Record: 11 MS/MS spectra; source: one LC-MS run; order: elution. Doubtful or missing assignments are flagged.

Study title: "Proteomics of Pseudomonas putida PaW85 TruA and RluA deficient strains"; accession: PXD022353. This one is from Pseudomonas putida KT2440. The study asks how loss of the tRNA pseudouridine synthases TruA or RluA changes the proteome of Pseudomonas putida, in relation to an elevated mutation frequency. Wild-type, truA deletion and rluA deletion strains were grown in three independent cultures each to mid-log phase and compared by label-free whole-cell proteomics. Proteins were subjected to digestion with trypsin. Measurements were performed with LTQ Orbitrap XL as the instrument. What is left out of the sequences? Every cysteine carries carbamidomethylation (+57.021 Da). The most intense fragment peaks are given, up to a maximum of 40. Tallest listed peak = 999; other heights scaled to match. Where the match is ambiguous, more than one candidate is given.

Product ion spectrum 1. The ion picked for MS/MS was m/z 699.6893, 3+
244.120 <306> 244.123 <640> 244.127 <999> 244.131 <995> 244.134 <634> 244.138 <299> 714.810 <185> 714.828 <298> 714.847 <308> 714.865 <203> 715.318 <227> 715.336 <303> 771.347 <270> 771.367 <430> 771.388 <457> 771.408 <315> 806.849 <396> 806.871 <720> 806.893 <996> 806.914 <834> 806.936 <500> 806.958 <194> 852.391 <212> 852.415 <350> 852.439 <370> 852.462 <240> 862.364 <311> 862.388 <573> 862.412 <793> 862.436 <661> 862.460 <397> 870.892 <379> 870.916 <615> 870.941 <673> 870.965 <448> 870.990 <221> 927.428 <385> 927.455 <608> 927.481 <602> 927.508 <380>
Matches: {"SGVIQAISSHHQPHERDAK": 0.90}
Error: -2.4 ppm | Bond coverage: 6 of 18 | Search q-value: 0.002
Assigned peaks: b3 at 244.131, y12++ at 714.847, y13++ at 771.388, y14++ at 806.914, y7 at 852.439, y15-NH3++ at 862.412, y15++ at 870.941, y16++ at 927.481

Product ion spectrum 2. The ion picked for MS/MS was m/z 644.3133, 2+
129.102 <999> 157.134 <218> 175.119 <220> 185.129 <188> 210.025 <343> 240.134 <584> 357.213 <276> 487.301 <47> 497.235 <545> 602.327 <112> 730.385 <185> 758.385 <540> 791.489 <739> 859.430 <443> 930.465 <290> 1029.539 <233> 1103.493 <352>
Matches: {"LADEEQDALQR": 0.99}
Error: +1.4 ppm | Bond coverage: 6 of 10 | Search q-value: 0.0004
Assigned peaks: a2 at 157.134, y1 at 175.119, b2 at 185.129, y4 at 487.301, y5 at 602.327, y6 at 730.385, y7 at 859.430, y9 at 1103.493

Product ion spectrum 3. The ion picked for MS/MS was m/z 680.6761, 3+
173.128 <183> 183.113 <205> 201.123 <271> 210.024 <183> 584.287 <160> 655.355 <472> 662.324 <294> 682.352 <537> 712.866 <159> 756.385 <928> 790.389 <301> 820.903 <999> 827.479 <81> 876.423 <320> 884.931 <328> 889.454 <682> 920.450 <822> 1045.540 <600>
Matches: {"VTAQESDAYYQVRPLGSR": 0.90}
Error: -0.4 ppm | Bond coverage: 6 of 17 | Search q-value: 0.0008
Assigned peaks: a2 at 173.128, b2-H2O at 183.113, b2 at 201.123, y11++ at 655.355, y12++ at 712.866, y13++ at 756.385, y14++ at 820.903, y15-NH3++ at 876.423, y15++ at 884.931, y16++ at 920.450

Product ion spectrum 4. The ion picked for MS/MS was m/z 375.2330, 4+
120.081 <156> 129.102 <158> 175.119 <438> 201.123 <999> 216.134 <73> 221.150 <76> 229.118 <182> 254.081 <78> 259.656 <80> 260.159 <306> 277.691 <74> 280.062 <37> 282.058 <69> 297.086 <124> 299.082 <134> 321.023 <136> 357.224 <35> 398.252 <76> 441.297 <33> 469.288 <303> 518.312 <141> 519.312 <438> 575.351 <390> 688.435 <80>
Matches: {"LRQALDLLGGVSKK": 0.45, "LRQAIDLLGGVSKK": 0.45}
Assigned peaks under the best match: y1-H2O at 129.102, b3 at 398.252, b4 at 469.288, b10++ at 519.312, y6 at 575.351, y7 at 688.435

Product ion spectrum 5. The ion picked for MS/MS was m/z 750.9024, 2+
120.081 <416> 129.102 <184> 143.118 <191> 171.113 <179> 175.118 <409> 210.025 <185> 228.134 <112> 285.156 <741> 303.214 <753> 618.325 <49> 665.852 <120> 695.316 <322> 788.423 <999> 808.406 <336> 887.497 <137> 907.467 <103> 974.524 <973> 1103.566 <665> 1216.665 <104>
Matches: {"GLNLESVGLEADKR": 0.99}
Error: -2.7 ppm | Bond coverage: 9 of 13 | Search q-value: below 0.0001
Assigned peaks: a2 at 143.118, b2 at 171.113, y1 at 175.118, internal LN at 228.134, b3 at 285.156, y2 at 303.214, y5 at 618.325, y12++ at 665.852, y7 at 788.423, y8 at 887.497, y9 at 974.524, y10 at 1103.566, y11 at 1216.665

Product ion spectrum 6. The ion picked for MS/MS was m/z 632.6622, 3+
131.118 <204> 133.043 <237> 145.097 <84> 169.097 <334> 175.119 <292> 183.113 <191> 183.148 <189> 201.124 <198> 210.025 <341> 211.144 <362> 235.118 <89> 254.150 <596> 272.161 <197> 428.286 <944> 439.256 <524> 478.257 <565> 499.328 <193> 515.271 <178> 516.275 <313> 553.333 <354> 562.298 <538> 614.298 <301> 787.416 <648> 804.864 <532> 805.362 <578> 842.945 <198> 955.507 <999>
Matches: {"ISAAPLIDCPACQAPALK": 0.90}
Error: +0.1 ppm | Bond coverage: 7 of 17 | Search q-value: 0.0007
Assigned peaks: imm(C(cam)) at 133.043, internal AP at 169.097, b2-H2O at 183.113, internal PL-CO at 183.148, b2 at 201.124, internal PL at 211.144, b3-H2O at 254.150, b3 at 272.161, y4 at 428.286, internal PLID at 439.256, y9++ at 478.257, y5 at 499.328, b6 at 553.333, y7 at 787.416, y9 at 955.507

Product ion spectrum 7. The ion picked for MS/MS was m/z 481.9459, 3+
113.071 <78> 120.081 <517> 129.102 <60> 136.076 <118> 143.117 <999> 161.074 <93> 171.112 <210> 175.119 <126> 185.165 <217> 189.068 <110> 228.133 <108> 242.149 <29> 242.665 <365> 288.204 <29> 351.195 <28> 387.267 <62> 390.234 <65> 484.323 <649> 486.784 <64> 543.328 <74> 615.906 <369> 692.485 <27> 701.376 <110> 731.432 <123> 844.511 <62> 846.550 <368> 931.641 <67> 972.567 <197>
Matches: {"GLGMLGAIELVKDK": 0.99}
Error: -0.6 ppm | Bond coverage: 7 of 13 | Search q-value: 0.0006
Assigned peaks: y1-H2O at 129.102, a2 at 143.117, b2 at 171.112, b3 at 228.133, internal LGA at 242.149, y3 at 390.234, y9++ at 486.784, y10++ at 543.328, y6 at 731.432, y7 at 844.511, y9 at 972.567

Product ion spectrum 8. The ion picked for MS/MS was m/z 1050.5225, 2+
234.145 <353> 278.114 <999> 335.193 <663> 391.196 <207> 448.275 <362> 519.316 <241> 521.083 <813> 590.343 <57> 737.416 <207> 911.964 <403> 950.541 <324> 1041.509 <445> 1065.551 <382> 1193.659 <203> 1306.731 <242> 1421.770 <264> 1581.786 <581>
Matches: {"YNIQCDLKDGGVFAALTSK": 0.50, "YNIQCDLKDGGVFAAITSK": 0.50}
Assigned peaks under the best match: y2 at 234.145, b2 at 278.114, y3 at 335.193, b3 at 391.196, y4 at 448.275, y5 at 519.316, y6 at 590.343, y7 at 737.416, y17++ at 911.964, y10 at 950.541, p-H2O++ at 1041.509, y11 at 1065.551, y12 at 1193.659, y13 at 1306.731, y14 at 1421.770, y15 at 1581.786

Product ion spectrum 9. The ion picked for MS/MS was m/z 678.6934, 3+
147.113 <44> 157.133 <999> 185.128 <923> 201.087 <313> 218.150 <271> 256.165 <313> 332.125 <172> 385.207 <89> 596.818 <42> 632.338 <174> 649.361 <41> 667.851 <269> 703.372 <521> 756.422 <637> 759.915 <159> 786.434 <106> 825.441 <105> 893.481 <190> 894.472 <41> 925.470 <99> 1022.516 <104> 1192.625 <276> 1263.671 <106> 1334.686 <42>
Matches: {"ALAEMLAAAGLEHPAQLEAK": 0.99}
Error: -1.6 ppm | Bond coverage: 13 of 19 | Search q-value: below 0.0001
Assigned peaks: y1 at 147.113, a2 at 157.133, b2 at 185.128, internal AE at 201.087, y2 at 218.150, b3 at 256.165, internal AEM at 332.125, b4 at 385.207, y11++ at 596.818, y12++ at 632.338, y13++ at 667.851, y14++ at 703.372, y7 at 756.422, y15++ at 759.915, y16++ at 825.441, y8 at 893.481, y18++ at 925.470, y9 at 1022.516, y11 at 1192.625, y12 at 1263.671, y13 at 1334.686

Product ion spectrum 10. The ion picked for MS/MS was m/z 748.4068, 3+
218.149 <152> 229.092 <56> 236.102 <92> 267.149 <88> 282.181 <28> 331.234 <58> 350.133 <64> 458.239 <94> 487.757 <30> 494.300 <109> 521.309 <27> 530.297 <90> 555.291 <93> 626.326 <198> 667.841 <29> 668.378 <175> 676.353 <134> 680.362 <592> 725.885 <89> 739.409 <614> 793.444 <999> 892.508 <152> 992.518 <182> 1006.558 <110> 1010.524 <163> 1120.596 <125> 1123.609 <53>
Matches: {"IPAPAAFAPSSLNNVLGEYLAK": 0.99}
Error: -0.5 ppm | Bond coverage: 13 of 21 | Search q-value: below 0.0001
Assigned peaks: y2 at 218.149, internal NN at 229.092, b3 at 282.181, y3 at 331.234, internal GEY at 350.133, internal PAAFA at 458.239, y4 at 494.300, b6 at 521.309, internal PAPAAF at 555.291, b7 at 668.378, y6 at 680.362, b8 at 739.409, y7 at 793.444, y8 at 892.508, b11-H2O at 992.518, y9 at 1006.558, b11 at 1010.524, y10 at 1120.596, b12 at 1123.609

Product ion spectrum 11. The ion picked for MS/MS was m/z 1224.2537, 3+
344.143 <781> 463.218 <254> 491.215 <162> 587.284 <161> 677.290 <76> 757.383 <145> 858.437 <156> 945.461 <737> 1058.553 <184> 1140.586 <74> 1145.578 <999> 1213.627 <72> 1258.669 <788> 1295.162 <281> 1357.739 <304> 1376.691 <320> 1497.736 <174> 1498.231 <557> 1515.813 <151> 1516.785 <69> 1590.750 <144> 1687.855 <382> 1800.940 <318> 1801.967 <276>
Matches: {"VEDFWNQYYFGANHVLGDSAVLSLSTGLNYYK": 0.99}
Error: -0.6 ppm | Bond coverage: 17 of 31 | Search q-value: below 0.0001
Assigned peaks: b3 at 344.143, a4 at 463.218, b4 at 491.215, y4 at 587.284, b5 at 677.290, y6 at 757.383, y7 at 858.437, y8 at 945.461, y9 at 1058.553, y10 at 1145.578, y23++ at 1213.627, y11 at 1258.669, y24++ at 1295.162, y12 at 1357.739, y25++ at 1376.691, y27++ at 1497.736, y27++ isotope at 1498.231, y14 at 1515.813, y28++ at 1590.750, y16 at 1687.855, y17 at 1800.940